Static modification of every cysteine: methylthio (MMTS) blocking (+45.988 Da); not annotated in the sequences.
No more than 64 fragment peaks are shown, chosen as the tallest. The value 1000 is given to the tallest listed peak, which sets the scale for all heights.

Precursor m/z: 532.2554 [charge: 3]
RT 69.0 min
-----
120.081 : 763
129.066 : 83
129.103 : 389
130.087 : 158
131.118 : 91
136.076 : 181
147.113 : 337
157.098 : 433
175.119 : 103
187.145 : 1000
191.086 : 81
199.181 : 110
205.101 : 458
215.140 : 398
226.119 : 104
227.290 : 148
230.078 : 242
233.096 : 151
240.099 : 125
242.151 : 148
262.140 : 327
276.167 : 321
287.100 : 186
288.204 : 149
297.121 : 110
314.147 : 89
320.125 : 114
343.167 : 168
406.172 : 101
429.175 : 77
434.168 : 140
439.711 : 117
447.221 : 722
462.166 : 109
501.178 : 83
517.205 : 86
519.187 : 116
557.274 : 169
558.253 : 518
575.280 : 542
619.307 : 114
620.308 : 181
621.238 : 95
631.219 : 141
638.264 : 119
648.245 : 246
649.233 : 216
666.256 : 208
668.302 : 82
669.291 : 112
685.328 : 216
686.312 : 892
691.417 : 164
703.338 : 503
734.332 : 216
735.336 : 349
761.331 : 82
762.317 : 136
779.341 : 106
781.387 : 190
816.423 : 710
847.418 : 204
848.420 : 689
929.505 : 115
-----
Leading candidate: TMNDGFILQQGQDK
Certainty: 0.99
Molecular formula: C67H107N19O24S; Calculated mass: 1593.7457 Da; Precursor mass error: -0.8 ppm; Matched intensity: 60%; Backbone bonds with an ion: 10 of 13; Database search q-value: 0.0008
Peak annotations: y6-NH3+ = 686.312; Imm-F = 120.081; y4+ = 447.221; y7+ = 816.423; y5+ = 575.280; y5-NH3+ = 558.253; y6+ = 703.338; a2+ = 205.101; y1-H2O+ = 129.103; y1+ = 147.113; y2+ = 262.140; b6-H2O+ = 648.245; int ND = 230.078; y6-H2O+ = 685.328; b6-NH3+ = 649.233; b6+ = 666.256; int NDG = 287.100; y5-H2O+ = 557.274; y6-H2O++ = 343.167; y1-NH3+ = 130.087; b2+ = 233.096; int LQ = 242.151; int NDGF = 434.168; b7-NH3+ = 762.317; a6+ = 638.264; b5+ = 519.187; y8+ = 929.505; int DGF = 320.125; b4+ = 462.166; b7+ = 779.341; int QQG = 314.147; b5-H2O+ = 501.178; b7-H2O+ = 761.331; int QGQD = 429.175

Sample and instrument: This one is from Arabidopsis thaliana. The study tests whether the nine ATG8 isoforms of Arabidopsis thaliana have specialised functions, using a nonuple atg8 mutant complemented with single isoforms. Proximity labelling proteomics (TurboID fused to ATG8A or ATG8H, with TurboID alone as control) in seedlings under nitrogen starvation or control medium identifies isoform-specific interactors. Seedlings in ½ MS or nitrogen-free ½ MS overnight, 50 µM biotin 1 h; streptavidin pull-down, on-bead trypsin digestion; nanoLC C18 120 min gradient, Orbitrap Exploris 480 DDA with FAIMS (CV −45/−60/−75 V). Conditions of this sample: strain: Col-0; material: seedlings, 7-day-old; extract: streptavidin pull-down of biotinylated proteins, on-bead trypsin digest. Protease: trypsin. Measured on Orbitrap Exploris 480 (HCD).